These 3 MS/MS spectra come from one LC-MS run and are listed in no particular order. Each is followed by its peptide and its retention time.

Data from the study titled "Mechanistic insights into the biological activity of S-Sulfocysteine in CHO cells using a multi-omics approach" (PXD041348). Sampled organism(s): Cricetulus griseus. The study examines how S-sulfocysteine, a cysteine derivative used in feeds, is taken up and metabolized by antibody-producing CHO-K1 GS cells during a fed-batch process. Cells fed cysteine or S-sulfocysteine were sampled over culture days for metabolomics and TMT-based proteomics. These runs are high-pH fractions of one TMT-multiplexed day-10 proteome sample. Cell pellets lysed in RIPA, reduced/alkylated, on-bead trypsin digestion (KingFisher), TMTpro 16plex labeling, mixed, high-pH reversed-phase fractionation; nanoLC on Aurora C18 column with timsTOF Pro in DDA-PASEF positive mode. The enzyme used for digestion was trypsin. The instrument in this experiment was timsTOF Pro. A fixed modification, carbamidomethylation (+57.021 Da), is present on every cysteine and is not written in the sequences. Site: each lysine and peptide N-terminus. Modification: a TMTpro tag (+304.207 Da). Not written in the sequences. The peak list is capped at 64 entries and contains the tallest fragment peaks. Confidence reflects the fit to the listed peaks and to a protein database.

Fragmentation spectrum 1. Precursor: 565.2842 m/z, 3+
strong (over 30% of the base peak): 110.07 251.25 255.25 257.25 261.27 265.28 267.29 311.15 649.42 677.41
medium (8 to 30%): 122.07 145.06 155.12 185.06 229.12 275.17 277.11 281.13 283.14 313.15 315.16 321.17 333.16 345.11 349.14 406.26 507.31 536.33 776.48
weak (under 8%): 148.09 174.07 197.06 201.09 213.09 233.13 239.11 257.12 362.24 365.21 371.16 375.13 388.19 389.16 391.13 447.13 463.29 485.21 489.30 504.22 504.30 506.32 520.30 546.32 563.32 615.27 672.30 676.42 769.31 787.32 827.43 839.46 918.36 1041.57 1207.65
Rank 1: TTGIVMDSGDGVTH
Match confidence: 99%
Peaks accounted for: imm. H (110.07) | y2-H2O+ (239.11) | y2+ (257.12) | b1+ (406.26) | b2-H2O+ (489.30) | b2+ (507.31) | a3+ (536.33) | b3-H2O+ (546.32) | a4+ (649.42) | y7+ (672.30) | b4+ (677.41) | y8-H2O+ (769.31) | b5+ (776.48) | y8+ (787.32) | y9+ (918.36)
Eluted at 84.1 min

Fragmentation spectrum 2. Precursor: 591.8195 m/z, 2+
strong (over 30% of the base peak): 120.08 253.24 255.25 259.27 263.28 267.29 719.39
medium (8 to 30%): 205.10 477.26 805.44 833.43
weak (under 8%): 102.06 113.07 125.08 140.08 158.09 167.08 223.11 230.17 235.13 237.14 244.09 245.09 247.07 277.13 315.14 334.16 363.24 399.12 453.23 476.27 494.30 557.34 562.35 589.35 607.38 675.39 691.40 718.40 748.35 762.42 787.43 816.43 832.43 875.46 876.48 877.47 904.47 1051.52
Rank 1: GDLENAFL
Match confidence: 90%
Peaks accounted for: imm. E (102.06) | imm. F (120.08) | int(EN) (244.09) | b2+ (477.26) | a3+ (562.35) | a4+ (691.40) | b4+ (719.39) | a5+ (805.44) | b5+ (833.43) | a6+ (876.48) | b6+ (904.47) | b7+ (1051.52)
Eluted at 134.3 min

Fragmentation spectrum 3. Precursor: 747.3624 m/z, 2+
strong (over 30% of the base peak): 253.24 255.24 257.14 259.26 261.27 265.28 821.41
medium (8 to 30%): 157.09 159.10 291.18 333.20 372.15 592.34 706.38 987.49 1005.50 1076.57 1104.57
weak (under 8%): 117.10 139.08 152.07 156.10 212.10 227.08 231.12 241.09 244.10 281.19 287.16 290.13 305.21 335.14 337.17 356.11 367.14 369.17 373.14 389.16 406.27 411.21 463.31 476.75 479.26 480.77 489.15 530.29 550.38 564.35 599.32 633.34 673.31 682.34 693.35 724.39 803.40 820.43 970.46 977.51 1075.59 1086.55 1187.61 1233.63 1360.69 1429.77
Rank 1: TWNDPSVQQD
Match confidence: 99%
Peaks accounted for: y2-H2O+ (244.10) | tag ion (305.21) | y3-H2O+ (372.15) | y3-NH3+ (373.14) | a2+ (564.35) | b2+ (592.34) | y6+ (673.31) | b3+ (706.38) | b4-H2O+ (803.40) | b4+ (821.41) | a6+ (977.51) | b6-H2O+ (987.49) | b6+ (1005.50) | a7+ (1076.57) | b7-H2O+ (1086.55) | b7+ (1104.57) | b9+ (1360.69)
Eluted at 84.1 min